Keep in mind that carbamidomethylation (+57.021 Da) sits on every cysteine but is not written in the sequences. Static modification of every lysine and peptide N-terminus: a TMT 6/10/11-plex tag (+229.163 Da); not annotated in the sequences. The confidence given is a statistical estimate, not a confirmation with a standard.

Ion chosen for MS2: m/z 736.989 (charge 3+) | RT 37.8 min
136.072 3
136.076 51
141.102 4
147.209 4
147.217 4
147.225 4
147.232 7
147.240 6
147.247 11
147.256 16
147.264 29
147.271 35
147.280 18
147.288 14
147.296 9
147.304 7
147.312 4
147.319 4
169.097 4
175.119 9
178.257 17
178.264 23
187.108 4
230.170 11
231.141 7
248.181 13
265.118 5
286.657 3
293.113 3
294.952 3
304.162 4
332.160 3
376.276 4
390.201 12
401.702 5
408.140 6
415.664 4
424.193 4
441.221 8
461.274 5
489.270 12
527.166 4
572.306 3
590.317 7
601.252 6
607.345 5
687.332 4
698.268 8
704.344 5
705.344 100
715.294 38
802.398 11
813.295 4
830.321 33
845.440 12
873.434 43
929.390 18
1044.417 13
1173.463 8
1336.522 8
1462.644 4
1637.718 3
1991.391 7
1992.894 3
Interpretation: CVTDPAYEDVN[Deamidated]NCHER [very high]
Share of listed intensity explained: 62% | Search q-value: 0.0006
Assigned peaks: 175.119 y1; 304.162 y2; 441.221 y3; 601.252 y4; 715.294 y5; 830.321 y6; 415.664 y6 2+; 929.390 y7; 1044.417 y8; 1173.463 y9; 1336.522 y10; 390.201 b1; 489.270 b2; 590.317 b3; 705.344 b4; 802.398 b5; 873.434 b6; 424.193 y3-NH3; 698.268 y5-NH3; 813.295 y6-NH3; 572.306 b3-H2O; 687.332 b4-H2O; 461.274 a2; 845.440 a6; 141.102 int PA-CO; 169.097 int PA; 265.118 int YE-CO; 293.113 int YE; 332.160 int PAY; 408.140 int YED; 527.166 int N[Deamidated]NCH; 136.076 imm. Y; 230.170 tag ion

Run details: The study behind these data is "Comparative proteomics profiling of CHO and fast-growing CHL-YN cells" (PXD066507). The biological source of the sample is Cricetulus griseus. The sample: tmt channels: CHO-K1-IgG cells, CHL-YN-IgG cells, lung tissue (triplicates); fraction: 23. enzyme=trypsin. Fragmentation: HCD; instrument: Orbitrap Fusion Lumos.